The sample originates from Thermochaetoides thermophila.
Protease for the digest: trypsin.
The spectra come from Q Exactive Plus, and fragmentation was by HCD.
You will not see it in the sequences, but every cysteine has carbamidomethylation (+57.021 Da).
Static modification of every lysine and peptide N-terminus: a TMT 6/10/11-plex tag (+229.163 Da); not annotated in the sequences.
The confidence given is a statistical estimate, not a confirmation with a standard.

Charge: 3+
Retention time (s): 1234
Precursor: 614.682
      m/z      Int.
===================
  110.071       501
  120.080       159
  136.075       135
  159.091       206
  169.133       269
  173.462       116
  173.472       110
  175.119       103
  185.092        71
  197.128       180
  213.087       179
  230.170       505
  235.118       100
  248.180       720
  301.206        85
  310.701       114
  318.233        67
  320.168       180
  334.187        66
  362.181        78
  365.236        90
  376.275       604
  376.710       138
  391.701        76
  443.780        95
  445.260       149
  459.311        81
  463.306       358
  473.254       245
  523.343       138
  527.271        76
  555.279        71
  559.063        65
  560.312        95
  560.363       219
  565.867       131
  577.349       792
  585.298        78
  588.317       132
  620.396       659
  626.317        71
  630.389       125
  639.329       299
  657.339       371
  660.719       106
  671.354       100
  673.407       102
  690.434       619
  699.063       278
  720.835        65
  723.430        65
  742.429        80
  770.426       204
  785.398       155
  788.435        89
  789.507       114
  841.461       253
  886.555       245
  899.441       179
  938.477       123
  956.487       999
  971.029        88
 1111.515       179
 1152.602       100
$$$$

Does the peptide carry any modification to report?
Negative.

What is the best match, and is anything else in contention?
ENPSIADPVLNSK
Posterior probability: 0.99

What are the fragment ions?
internal PV-CO 169.133 | internal PS 185.092 | internal PV 197.128 | internal DP 213.087 | whole tag 230.170 | y1 376.275 | y6(2+) 443.780 | a2 445.260 | y2 463.306 | b2 473.254 | y3 577.349 | b4-H2O 639.329 | b4 657.339 | y4-NH3 673.407 | y4 690.434 | a5 742.429 | b5 770.426 | y5 789.507 | b6 841.461 | y6 886.555 | b7-H2O 938.477 | b7 956.487 | b9 1152.602
Apparently also in the isolation window: NTPENNPDIPFK [z=3] - y2 523.343 | y3 620.396 | b4 671.354 | b5 785.398 | b6 899.441 | b8 1111.515